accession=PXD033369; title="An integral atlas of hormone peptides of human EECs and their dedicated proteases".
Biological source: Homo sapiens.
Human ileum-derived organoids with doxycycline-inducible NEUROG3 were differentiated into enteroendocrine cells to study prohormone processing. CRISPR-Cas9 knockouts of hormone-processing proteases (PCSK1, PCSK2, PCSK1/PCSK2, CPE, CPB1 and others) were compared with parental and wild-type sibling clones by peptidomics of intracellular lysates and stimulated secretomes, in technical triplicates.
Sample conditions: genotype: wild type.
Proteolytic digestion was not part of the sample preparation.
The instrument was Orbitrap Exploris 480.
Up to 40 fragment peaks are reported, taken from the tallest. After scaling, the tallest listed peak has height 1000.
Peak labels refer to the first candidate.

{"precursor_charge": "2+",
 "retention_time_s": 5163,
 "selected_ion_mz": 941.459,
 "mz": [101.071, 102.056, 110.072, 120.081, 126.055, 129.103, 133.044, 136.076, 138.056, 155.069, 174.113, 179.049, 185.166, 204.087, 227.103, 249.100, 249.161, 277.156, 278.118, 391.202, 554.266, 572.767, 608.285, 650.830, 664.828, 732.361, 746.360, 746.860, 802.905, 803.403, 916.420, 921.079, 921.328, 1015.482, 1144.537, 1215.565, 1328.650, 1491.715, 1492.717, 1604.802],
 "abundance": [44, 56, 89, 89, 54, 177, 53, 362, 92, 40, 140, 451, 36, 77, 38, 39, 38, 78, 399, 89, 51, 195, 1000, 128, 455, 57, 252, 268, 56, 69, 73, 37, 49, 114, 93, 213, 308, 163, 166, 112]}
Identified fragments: 179.049: y1, 278.118: y2, 391.202: y3, 554.266: y4, 249.100: b2, 916.420: b8, 1015.482: b9, 572.767: b10^2, 1215.565: b11, 608.285: b11^2, 1328.650: b12, 664.828: b12^2, 1491.715: b13, 746.360: b13^2, 1604.802: b14, 802.905: b14^2, 249.161: internal-LY-28, 277.156: internal-LY, 101.071: imm. Q, 102.056: imm. E, 110.072: imm. H, 133.044: imm. C(cam), 136.076: imm. Y, 746.860: b13^2 isotope, 803.403: b14^2 isotope, 1492.717: b13 isotope
Possible peptides:
- (pyro)-QHLC(cam)GSHLVEALYLVC(cam) (0.99)
Formula: C83H128N22O24S2
Monoisotopic mass: 1880.8913 Da
Matched intensity: 82%
Backbone bonds with an ion: 9 of 15
Neutral mass: 1880.903 Da
Residues whose order the peaks leave open: Q1-H2, L3-L8